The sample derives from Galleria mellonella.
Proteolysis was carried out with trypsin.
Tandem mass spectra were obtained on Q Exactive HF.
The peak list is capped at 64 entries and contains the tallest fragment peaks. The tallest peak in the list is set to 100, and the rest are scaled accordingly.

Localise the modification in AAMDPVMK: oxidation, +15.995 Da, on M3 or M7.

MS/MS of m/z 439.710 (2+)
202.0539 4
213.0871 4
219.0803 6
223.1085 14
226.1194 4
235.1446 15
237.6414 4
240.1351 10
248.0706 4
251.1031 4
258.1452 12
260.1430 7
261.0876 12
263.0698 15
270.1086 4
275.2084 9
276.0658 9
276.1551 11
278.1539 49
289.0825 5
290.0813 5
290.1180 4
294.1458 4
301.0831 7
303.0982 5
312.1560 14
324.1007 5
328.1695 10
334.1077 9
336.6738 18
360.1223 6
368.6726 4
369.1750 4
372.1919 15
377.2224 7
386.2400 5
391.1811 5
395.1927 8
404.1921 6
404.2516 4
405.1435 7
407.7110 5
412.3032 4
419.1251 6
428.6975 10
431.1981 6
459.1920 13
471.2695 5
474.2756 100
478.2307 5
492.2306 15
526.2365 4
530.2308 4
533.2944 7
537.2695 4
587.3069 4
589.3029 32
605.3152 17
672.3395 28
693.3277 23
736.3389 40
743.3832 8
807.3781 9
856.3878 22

Evidence: y2 at 278.1539, y4 at 474.2756 and y5 at 589.3029. Fits M3. Does not fit M7. The peptide is AAM(+15.99)DPVMK; the site is M3.

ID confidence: confident, 99%
Peak identities:
y2 +MK 278.1539
y3 +V 377.2224
y4 +P 474.2756
y4++ 237.6414
y5 +D 589.3029
y6 +M(+15.99) 736.3389
y6++ 368.6726
y7 +A 807.3781
y7++ 404.1921
b3 +AAM(+15.99) 290.1180
b4 +D 405.1435
y2-H2O 260.1430
y6-CH4SO 672.3395
y6-CH4SO++ 336.6738
y7-CH4SO++ 372.1919
b3-CH4SO 226.1194
b6-CH4SO 537.2695
precursor-CH4SO++ 407.7110
precursor-NH3++ 431.1981
int(DPV) 312.1560
int(PVM) 328.1695
int(AM(+15.99)D) 334.1077
int(M(+15.99)DP) 360.1223
int(M(+15.99)DPV) 459.1920